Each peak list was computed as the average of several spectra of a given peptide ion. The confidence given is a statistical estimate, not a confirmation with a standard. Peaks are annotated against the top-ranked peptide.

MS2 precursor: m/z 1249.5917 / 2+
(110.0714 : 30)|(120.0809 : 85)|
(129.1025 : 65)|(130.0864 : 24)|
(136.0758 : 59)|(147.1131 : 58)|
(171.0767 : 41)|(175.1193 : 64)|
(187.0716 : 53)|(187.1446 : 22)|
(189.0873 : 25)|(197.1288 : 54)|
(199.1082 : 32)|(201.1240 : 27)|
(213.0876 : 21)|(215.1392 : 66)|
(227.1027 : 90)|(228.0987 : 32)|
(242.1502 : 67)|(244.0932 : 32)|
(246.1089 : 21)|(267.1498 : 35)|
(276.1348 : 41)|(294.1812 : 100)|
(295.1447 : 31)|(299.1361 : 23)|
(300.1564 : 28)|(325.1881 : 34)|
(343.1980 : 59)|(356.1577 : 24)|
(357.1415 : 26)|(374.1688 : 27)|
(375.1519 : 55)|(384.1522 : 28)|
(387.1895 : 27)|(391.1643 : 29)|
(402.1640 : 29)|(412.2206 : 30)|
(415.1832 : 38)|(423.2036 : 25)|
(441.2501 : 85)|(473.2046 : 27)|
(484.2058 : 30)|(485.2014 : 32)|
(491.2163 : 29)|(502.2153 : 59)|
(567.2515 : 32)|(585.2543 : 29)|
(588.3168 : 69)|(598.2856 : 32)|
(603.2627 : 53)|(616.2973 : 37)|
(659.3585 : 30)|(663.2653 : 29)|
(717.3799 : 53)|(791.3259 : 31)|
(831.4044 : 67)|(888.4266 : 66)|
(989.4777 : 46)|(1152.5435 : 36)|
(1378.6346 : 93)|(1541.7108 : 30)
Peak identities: immonium F at 120.0809, y1-18 at 129.1025, y1-17 at 130.0864, immonium Y at 136.0758, y1 at 147.1131, internal TS-18 at 171.0767, internal GE at 187.0716, internal IT-28 at 187.1446, internal TS at 189.0873, internal IT-18 at 197.1288, internal PE-28 at 199.1082, internal IT at 215.1392, internal PE at 227.1027, internal TSG-18 at 228.0987, b3 at 242.1502, internal N[+0.9840]GA at 244.0932, internal TSG at 246.1089, internal FF-28 at 267.1498, internal GAF at 276.1348, y2 at 294.1812, internal FF at 295.1447, internal GEL at 300.1564, b4-18 at 325.1881, b4 at 343.1980, internal TSGE at 375.1519, internal SGEL at 387.1895, internal N[+0.9840]GAF at 391.1643, b5-18 at 412.2206, internal GELD at 415.1832, internal GAFF at 423.2036, y3 at 441.2501, internal PEYT at 491.2163, y4 at 588.3168, b7-18 at 598.2856, b7 at 616.2973, y5 at 659.3585, internal PEYTGN[+0.9840] at 663.2653, y7 at 831.4044, y8 at 888.4266, y9 at 989.4777, y10 at 1152.5435, y12 at 1378.6346, y13 at 1541.7108
Call: GAITSGELDIYPEYTGN[+0.9840]GAFFFK (secure, 99%)
PTMs: deamidation on N17
Formula: C117H164N24O37
Bonds covered: 14 of 22
Protein's organism: Escherichia coli
Residues the ladder does not order: G1-I3, S5-E7, L8-I10, P12-E13, N17-G18

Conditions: The sample is from Escherichia coli. The data were collected using HCD fragmentation.